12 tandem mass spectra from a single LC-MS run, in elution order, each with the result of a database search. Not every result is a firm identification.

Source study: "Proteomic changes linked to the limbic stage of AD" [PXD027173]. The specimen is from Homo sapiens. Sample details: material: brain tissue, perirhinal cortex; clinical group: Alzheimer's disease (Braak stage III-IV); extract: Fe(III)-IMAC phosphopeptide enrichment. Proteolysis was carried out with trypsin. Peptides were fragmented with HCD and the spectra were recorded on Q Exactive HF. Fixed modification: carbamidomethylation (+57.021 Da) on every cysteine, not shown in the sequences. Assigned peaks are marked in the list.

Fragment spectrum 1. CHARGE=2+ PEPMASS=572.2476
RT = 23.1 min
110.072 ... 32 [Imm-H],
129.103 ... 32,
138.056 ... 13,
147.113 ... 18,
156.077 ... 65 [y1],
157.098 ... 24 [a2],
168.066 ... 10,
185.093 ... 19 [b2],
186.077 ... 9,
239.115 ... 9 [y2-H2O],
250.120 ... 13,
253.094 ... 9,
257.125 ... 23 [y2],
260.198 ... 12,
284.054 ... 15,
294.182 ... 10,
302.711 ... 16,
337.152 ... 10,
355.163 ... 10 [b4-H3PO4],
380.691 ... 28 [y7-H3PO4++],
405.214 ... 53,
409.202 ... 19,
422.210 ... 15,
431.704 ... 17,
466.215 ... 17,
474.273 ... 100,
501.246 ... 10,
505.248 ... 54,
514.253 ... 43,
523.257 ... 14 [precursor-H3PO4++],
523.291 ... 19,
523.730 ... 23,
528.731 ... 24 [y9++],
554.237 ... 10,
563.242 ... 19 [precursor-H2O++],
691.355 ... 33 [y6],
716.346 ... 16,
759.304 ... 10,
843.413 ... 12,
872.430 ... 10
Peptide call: SPTS[Phospho]PSHLTH (prob. 98%)
PTMs: phosphorylation on S4 | Precursor mass error: +4.3 ppm | Bond coverage: 5 of 9 | Organism: Homo sapiens

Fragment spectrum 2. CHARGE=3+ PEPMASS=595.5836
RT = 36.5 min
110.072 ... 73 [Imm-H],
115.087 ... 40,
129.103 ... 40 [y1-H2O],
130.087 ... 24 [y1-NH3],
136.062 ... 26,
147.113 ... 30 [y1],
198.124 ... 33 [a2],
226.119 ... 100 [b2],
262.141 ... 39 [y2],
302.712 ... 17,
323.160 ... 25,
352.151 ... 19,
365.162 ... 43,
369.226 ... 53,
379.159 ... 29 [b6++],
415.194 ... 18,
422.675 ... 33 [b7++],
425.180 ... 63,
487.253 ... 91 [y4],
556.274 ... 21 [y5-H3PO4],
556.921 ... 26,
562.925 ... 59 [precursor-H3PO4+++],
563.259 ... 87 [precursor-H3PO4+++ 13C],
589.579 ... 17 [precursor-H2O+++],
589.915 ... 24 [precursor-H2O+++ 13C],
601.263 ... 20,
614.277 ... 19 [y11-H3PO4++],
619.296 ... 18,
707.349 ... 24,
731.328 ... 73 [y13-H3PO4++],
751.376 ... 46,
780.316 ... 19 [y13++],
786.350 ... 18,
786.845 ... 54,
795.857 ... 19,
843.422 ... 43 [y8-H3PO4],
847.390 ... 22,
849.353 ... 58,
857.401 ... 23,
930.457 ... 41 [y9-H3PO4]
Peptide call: PQSFCHSSSIS[Phospho]PQDK (prob. 80%) / PQSFCHSSS[Phospho]ISPQDK (prob. 10%) / PQSFCHSS[Phospho]SISPQDK (prob. 5%)
The doubt is over which residue is modified.
Organism: Homo sapiens

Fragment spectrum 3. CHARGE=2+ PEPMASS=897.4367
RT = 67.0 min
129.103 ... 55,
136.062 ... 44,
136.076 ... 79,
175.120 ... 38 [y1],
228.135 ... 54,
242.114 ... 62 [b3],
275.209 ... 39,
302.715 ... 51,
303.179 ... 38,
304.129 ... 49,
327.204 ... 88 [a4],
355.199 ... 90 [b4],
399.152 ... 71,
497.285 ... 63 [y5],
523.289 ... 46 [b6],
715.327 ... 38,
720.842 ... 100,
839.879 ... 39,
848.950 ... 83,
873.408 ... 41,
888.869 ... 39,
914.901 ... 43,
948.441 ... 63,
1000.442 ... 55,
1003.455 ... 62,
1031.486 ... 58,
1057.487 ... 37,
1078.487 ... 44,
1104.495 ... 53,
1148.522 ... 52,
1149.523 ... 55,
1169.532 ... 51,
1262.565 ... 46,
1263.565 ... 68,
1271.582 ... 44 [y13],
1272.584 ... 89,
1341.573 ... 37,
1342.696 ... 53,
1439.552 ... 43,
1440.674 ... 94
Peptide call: PSGLPAPAPGPTSS[Phospho]PGPAR (prob. 60%) / PSGLPAPAPGPTS[Phospho]SPGPAR (prob. 10%) / PSGLPAPAPGPT[Phospho]SSPGPAR (prob. 5%)
The doubt is over which residue is modified.

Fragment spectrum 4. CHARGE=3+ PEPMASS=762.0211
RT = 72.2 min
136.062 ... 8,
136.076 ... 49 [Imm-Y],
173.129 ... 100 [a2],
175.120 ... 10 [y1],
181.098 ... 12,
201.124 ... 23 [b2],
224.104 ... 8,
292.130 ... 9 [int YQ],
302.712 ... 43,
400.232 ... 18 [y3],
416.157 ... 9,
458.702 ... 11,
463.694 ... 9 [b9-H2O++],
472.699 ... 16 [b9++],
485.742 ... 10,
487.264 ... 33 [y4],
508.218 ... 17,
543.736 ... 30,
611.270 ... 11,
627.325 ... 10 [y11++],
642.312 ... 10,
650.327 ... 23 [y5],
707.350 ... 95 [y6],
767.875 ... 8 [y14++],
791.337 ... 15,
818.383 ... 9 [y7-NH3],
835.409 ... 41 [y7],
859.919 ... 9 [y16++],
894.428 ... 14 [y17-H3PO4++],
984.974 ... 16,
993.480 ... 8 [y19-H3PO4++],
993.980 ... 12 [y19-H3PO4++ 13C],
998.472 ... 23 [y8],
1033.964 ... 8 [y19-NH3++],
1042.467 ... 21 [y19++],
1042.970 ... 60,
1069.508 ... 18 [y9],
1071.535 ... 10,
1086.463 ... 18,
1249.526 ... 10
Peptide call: SIPTS[Phospho]PSHGSIAAYQGYSPQR (prob. 95%)
PTMs: phosphorylation on S5 | Precursor mass error: +4.1 ppm | Bond coverage: 13 of 20 | Organism: Homo sapiens

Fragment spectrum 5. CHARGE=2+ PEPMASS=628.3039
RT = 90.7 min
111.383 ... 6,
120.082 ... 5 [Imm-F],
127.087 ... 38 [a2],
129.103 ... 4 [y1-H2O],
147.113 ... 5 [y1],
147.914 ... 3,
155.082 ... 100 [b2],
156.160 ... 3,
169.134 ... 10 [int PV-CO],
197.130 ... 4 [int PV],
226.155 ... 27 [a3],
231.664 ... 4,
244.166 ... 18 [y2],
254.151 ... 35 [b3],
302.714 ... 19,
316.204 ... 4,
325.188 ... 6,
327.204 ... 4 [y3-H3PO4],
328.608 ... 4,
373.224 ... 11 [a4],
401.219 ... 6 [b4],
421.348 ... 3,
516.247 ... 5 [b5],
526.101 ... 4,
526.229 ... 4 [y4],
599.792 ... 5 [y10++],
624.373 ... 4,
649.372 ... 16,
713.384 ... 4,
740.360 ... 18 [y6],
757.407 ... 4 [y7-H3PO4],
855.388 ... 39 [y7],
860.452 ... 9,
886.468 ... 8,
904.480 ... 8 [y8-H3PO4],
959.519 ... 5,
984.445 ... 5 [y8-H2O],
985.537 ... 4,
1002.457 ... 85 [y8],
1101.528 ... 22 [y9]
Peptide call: GPVFDLTTT[Phospho]PK (prob. 85%) / GPVFDLTT[Phospho]TPK (prob. 15%)
The doubt is over which residue is modified.
PTMs: phosphorylation on T9 | Precursor mass error: +2.8 ppm | Bond coverage: 8 of 10 | Organism: Homo sapiens

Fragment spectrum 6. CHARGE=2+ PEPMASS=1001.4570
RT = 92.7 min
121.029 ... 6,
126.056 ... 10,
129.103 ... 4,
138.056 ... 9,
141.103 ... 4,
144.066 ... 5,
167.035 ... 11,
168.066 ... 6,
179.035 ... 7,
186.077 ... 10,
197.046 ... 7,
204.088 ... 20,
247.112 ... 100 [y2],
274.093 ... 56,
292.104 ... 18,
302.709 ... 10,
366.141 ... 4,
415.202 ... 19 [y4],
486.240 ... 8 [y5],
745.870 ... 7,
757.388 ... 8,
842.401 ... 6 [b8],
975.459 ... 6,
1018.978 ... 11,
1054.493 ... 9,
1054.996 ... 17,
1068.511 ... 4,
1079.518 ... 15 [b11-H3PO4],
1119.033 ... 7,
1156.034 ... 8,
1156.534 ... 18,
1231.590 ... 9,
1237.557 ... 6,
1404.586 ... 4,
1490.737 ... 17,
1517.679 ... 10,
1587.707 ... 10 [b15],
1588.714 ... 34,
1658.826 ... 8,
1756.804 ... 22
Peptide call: LGGAEEERPGT[Phospho]PELAPAPM (prob. 90%)
PTMs: phosphorylation on T11 | Precursor mass error: +4.0 ppm | Bond coverage: 4 of 18 | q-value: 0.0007 | Organism: Homo sapiens

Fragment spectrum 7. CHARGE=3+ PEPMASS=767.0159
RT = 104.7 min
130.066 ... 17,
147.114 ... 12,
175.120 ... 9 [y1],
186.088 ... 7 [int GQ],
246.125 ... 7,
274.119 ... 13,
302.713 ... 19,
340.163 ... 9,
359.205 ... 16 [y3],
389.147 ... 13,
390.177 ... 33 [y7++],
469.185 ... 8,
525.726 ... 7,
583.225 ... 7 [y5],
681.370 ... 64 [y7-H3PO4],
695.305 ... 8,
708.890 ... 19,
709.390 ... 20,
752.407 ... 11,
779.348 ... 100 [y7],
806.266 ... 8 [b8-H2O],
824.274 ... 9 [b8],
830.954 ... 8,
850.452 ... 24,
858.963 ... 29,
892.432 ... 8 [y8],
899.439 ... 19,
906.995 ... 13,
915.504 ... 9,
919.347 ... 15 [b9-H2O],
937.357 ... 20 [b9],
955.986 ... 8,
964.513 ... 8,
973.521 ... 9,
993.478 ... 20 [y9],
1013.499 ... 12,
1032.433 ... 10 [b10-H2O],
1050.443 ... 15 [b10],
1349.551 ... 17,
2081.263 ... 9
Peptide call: SSSCGDTELLGQATLPVGS[Phospho]PSR (prob. 90%)
PTMs: phosphorylation on S19 | Precursor mass error: +2.6 ppm | Bond coverage: 9 of 21 | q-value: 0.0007 | Organism: Homo sapiens

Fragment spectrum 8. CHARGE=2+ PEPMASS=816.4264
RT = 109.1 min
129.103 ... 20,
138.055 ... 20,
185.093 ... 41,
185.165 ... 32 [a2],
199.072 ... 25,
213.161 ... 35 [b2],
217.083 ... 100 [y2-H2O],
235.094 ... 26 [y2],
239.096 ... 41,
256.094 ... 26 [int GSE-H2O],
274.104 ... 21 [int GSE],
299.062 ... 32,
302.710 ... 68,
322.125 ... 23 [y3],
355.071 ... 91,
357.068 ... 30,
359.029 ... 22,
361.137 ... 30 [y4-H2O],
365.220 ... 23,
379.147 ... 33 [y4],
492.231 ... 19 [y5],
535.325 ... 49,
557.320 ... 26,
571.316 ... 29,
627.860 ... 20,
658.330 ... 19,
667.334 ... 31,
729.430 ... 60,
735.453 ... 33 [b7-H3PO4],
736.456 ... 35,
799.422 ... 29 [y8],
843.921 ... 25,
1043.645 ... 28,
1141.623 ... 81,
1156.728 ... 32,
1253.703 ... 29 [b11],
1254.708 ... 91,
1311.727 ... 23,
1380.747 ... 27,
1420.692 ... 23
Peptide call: VLS[Phospho]PLRSPPLIGSES (prob. 65%) / VLSPLRS[Phospho]PPLIGSES (prob. 25%)
The doubt is over which residue is modified.
Organism: Homo sapiens

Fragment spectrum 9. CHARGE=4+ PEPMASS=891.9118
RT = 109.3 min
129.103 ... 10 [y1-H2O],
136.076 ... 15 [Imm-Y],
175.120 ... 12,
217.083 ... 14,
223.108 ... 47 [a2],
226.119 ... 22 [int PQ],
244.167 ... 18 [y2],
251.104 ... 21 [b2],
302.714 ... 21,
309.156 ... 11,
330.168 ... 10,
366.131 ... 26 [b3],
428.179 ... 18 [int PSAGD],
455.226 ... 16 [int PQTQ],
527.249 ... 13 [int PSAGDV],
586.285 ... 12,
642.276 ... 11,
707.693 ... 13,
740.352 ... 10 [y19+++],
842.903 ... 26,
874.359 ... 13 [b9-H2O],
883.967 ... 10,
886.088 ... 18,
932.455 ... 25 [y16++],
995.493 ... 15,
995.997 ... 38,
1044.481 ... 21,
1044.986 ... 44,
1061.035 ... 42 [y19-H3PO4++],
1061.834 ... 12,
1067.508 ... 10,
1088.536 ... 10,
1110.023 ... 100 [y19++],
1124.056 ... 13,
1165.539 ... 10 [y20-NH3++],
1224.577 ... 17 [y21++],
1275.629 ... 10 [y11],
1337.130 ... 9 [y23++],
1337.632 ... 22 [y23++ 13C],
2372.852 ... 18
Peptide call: SYDPSAGDVPQTQPEEPVS[Phospho]PKPSPTFMELEPK (prob. 85%)
PTMs: phosphorylation on S19 | Precursor mass error: +3.5 ppm | Bond coverage: 8 of 31 | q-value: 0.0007 | Organism: Homo sapiens

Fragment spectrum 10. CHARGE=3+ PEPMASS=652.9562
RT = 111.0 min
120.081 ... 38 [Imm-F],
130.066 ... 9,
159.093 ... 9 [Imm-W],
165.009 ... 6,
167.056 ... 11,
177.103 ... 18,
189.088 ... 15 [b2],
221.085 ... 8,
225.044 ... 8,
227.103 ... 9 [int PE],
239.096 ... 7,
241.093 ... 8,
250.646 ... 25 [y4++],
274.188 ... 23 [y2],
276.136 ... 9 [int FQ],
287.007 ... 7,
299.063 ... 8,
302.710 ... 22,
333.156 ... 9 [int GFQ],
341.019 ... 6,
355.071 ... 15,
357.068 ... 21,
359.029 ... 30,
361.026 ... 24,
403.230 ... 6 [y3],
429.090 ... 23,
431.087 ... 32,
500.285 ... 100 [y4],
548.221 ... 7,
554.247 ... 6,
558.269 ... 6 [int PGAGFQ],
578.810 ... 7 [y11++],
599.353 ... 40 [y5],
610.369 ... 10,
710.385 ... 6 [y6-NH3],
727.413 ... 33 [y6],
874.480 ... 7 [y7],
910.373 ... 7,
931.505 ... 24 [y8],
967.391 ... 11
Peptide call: TSGWDSS[Phospho]PGAGFQVPEVR (prob. 75%) / TSGWDS[Phospho]SPGAGFQVPEVR (prob. 20%)
The doubt is over which residue is modified.
Organism: Homo sapiens

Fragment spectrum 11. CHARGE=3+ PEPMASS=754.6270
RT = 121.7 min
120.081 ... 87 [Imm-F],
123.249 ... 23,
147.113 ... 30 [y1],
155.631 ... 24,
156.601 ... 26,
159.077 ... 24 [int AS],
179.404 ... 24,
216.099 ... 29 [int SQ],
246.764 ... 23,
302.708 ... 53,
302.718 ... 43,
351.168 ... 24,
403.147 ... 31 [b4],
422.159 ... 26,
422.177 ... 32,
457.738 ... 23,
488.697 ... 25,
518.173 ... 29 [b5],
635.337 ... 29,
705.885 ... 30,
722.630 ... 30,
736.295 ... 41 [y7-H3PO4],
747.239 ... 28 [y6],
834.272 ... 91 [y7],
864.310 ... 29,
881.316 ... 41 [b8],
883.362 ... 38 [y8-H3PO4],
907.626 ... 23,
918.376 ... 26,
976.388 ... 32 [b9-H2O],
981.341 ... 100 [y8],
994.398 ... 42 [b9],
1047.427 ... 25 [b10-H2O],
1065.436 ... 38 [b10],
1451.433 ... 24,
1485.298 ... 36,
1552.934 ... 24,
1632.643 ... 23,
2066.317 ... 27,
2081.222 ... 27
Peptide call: SGEEDFESLASQFSDCSS[Phospho]AK isolated at M+1 (prob. 45%) / SGEEDFESLASQFSDCS[Phospho]SAK isolated at M+1 (prob. 40%)
The doubt is over which residue is modified.
Organism: Homo sapiens

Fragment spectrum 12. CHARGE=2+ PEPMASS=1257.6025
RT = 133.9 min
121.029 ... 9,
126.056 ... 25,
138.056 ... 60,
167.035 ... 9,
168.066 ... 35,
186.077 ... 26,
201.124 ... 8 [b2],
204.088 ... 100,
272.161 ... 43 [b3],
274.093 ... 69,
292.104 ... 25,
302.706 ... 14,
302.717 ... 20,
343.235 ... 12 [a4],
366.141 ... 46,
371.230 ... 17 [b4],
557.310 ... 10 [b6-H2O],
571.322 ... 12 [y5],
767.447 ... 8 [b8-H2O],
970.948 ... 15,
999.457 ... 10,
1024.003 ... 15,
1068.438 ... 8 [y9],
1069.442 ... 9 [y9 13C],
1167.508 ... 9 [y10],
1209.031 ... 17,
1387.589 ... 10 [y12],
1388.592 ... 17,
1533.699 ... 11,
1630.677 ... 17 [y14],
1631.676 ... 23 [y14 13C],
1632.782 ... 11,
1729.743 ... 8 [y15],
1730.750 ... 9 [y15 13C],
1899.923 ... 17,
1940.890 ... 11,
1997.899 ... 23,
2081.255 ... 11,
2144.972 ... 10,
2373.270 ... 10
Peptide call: SIAVFGPIVNEGYVNTDS[Phospho]GPELR (prob. 65%) / SIAVFGPIVNEGYVNT[Phospho]DSGPELR (prob. 20%)
The doubt is over which residue is modified.
Organism: Homo sapiens